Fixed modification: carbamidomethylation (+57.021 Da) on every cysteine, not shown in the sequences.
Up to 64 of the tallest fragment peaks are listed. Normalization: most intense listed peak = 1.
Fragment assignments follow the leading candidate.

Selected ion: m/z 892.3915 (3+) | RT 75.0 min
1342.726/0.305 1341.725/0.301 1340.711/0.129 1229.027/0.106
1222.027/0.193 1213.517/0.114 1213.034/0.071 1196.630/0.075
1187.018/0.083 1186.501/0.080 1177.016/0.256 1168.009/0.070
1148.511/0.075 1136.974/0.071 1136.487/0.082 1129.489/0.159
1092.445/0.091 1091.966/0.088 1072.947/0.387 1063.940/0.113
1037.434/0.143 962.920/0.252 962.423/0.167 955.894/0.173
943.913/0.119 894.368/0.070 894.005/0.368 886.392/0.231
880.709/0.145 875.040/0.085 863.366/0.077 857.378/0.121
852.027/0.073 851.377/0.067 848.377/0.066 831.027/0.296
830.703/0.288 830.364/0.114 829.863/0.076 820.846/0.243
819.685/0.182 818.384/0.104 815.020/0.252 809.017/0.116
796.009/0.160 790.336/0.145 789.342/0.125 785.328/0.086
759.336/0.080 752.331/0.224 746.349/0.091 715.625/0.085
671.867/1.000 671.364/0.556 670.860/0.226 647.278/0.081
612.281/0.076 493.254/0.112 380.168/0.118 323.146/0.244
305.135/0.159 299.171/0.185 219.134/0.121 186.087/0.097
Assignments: none made
Best hit: no peptide assigned

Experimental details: organism=Synechocystis sp. PCC 6803 substr. GT-S. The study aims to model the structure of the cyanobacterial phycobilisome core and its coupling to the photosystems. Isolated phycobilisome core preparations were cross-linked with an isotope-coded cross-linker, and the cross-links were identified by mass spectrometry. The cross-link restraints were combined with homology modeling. Experimental condition: treatment: BS3 chemical cross-linking. Protease: trypsin. The mass spectrometer used for acquisition was Q Exactive HF.